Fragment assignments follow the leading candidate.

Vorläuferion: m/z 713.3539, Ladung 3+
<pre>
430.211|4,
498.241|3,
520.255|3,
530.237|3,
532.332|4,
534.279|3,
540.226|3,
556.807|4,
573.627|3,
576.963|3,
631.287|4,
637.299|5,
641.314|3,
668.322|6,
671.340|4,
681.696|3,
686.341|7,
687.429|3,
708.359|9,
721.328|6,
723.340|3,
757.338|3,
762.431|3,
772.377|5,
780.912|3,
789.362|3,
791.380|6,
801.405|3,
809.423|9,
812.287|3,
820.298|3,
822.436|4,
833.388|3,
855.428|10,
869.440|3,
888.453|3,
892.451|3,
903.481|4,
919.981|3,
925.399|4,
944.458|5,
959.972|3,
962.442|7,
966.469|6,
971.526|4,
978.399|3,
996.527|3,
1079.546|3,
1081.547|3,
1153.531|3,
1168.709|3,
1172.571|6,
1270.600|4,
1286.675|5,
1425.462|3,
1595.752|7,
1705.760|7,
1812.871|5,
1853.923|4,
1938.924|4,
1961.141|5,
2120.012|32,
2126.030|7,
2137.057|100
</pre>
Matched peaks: -
Call: unassigned
Observed mass: 2137.040 Da

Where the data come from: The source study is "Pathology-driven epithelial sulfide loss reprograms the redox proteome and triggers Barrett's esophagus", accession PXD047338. Species sampled: Homo sapiens. Conditions of this sample: material: esophageal biopsy. Peptides were generated by digestion with trypsin. Run on timsTOF Pro 2.